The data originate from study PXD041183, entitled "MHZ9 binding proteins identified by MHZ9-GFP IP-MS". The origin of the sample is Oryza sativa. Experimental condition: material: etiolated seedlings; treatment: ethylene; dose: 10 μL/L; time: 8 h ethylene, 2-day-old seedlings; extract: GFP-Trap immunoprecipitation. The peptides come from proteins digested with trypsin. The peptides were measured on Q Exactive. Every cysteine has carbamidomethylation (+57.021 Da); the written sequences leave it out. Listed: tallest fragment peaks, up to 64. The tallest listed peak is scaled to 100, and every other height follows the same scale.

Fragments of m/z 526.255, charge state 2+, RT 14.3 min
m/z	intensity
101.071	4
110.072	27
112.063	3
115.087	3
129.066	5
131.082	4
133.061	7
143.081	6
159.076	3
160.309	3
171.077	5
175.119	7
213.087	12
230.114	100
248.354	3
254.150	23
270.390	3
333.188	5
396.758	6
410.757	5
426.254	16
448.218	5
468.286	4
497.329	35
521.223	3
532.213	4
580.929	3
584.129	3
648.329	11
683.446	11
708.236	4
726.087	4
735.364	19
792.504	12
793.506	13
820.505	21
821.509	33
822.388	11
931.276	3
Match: GATSSSLDSAR - near certain
PTMs: none
Chemical formula: C40H70N14O19
Theoretical neutral mass: 1050.4942 Da
Intensity explained: 37%
Bond coverage: 7 of 10
Fragment matches: 175.119 -> y1 | 333.188 -> y3 | 448.218 -> y4 | 648.329 -> y6 | 735.364 -> y7 | 822.388 -> y8 | 129.066 -> b2 | 230.114 -> b3 | 101.071 -> a2